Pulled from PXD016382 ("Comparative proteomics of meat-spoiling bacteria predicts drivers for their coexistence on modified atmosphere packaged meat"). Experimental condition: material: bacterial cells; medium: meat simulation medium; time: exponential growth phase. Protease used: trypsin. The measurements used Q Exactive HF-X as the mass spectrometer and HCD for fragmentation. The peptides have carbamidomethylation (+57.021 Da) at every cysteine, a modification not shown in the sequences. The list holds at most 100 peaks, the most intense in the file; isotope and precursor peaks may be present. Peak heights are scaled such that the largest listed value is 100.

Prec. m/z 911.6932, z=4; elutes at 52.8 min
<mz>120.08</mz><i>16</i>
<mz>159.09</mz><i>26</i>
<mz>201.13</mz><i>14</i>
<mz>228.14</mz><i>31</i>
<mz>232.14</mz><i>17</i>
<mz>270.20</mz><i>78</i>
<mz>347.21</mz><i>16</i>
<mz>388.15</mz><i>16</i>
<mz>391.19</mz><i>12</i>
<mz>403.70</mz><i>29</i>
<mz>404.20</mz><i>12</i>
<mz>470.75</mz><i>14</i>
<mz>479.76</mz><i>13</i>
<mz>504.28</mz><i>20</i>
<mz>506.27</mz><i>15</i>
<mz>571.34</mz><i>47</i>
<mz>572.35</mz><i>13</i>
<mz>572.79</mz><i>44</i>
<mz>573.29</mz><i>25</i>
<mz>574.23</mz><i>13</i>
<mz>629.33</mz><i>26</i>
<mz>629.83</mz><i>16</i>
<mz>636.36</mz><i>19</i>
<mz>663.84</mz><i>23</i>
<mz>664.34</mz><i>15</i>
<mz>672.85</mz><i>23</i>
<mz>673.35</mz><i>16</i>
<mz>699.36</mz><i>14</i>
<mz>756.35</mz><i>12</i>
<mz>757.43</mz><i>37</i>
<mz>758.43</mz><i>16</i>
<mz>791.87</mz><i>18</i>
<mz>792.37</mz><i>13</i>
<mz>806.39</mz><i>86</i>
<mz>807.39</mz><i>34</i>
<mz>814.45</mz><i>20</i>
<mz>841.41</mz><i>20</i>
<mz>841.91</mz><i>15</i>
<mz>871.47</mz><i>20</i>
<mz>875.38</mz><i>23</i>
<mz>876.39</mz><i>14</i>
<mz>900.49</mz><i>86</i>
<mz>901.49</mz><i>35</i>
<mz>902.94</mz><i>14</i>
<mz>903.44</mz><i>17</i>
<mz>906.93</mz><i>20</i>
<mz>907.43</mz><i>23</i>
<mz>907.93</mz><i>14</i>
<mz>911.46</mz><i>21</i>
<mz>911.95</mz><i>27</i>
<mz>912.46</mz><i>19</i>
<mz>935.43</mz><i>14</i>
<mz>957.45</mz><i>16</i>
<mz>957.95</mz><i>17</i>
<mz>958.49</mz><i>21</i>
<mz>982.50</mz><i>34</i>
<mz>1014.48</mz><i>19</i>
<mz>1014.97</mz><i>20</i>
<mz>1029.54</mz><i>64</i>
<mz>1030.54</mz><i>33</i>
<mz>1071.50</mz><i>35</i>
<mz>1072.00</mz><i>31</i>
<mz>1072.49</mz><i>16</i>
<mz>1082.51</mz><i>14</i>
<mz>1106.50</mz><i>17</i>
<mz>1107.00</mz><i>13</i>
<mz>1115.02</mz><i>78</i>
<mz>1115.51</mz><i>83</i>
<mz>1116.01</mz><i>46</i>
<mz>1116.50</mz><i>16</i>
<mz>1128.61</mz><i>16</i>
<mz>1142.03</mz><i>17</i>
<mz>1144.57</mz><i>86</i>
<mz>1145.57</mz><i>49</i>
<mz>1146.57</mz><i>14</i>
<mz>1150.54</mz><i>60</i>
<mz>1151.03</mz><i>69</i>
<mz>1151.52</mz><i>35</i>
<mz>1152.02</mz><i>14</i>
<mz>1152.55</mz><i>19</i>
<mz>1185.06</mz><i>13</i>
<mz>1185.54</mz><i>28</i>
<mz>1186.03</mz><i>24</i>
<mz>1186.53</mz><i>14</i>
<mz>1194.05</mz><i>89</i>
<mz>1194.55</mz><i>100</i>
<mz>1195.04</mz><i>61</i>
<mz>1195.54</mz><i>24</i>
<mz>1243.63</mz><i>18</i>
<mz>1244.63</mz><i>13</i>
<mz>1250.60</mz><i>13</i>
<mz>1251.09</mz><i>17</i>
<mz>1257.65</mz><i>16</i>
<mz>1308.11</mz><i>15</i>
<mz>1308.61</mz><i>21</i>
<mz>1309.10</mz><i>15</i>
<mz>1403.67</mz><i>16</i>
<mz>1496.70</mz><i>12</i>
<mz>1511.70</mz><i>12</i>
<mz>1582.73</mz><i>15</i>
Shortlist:
1. RLPGFWGGSADLSASNNTMVAGEKDFEPGQYEGR, 99%
Calculated monoisotopic mass: 3642.6798 Da; Precursor error: +17.5 ppm; Bond coverage: 22 of 33; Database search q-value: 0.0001; Protein match: Transketolase (tkt, A0AAW9JZU0); Residues: 369-402; Species: Carnobacterium maltaromaticum
Annotation:
232.14,y2
806.39,y7
403.70,y7++
935.43,y8
1082.51,y9
1511.70,y13
756.35,y13++
1582.73,y14
791.87,y14++
841.41,y15++
906.93,y16++
957.45,y17++
1014.48,y18++
1071.50,y19++
1115.02,y20++
1150.54,y21++
1194.05,y22++
1250.60,y23++
1308.11,y24++
270.20,b2
571.34,b5
757.43,b6
814.45,b7
871.47,b8
479.76,b9++
1029.54,b10
1144.57,b11
572.79,b11++
1257.65,b12
629.33,b12++
672.85,b13++
1106.50,y20-NH3++
1142.03,y21-NH3++
1185.54,y22-NH3++
470.75,b9-H2O++
506.27,b10-H2O++
663.84,b13-H2O++
699.36,b14-H2O++
201.13,int. LS
228.14,int. VAG
120.08,imm F
159.09,imm W
404.20,y7++ isotope
572.35,b5 isotope
573.29,b11++ isotope
629.83,b12++ isotope
664.34,b13-H2O++ isotope
673.35,b13++ isotope
758.43,b6 isotope
792.37,y14++ isotope
807.39,y7 isotope
841.91,y15++ isotope
907.43,y16++ isotope
907.93,y16++ 2nd isotope
957.95,y17++ isotope
1014.97,y18++ isotope
1030.54,b10 isotope
1072.00,y19++ isotope
1072.49,y19++ 2nd isotope
1107.00,y20-NH3++ isotope
1115.51,y20++ isotope
1116.01,y20++ 2nd isotope
1116.50,y20++ 3rd isotope
1145.57,b11 isotope
1146.57,b11 2nd isotope
1186.03,y22-NH3++ isotope
1186.53,y22-NH3++ 2nd isotope
1194.55,y22++ isotope
1195.04,y22++ 2nd isotope
1195.54,y22++ 3rd isotope
1251.09,y23++ isotope
1308.61,y24++ isotope
1309.10,y24++ 2nd isotope